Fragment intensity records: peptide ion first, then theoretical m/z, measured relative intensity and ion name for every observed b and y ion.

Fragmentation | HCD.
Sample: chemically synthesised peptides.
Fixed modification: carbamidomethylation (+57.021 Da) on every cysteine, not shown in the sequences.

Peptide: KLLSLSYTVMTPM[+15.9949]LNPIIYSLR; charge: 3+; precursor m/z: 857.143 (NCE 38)
[
175.119  0.19 y1
242.186  0.03 b2
288.203  0.05 y2
355.270  0.04 b3
375.235  0.07 y3
442.302  0.03 b4
538.298  0.23 y4
555.386  0.05 b5
642.419  0.06 b6
651.382  0.24 y5
764.466  0.09 y6
805.482  0.06 b7
861.519  1.00 y7
906.529  0.13 b8
975.562  0.33 y8
1005.598  0.15 b9
1088.646  0.25 y9
1136.638  0.05 b10
1235.682  0.03 y10
1237.686  0.03 b11
1332.734  0.08 y11
]

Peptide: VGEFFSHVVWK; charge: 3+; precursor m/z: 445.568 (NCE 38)
[
147.113  1.00 y1
157.097  0.28 b2
333.192  0.63 y2
334.698  0.17 y5^2
378.214  0.06 y6^2
432.261  0.37 y3
451.748  0.07 y7^2
525.282  0.04 y8^2
531.329  0.35 y4
618.314  0.23 y10^2
668.388  0.20 y5
755.420  0.30 y6
804.367  0.18 b7
902.488  0.18 y7
]

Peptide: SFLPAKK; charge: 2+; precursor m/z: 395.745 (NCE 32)
[
147.113  0.08 y1
222.152  0.06 y4^2
235.108  0.62 b2
275.208  0.25 y2
278.694  0.03 y5^2
346.245  0.12 y3
348.192  0.02 b3
352.229  0.01 y6^2
443.298  1.00 y4
556.382  0.39 y5
703.450  0.02 y6
]

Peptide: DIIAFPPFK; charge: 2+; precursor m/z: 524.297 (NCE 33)
[
147.113  0.02 y1
229.118  0.31 b2
244.647  0.01 y4^2
294.181  0.03 y2
318.181  0.02 y5^2
342.202  0.10 b3
391.234  0.11 y3
410.242  0.01 y7^2
413.239  0.03 b4
488.287  1.00 y4
560.308  0.01 b5
635.355  0.24 y5
706.392  0.30 y6
819.476  0.31 y7
]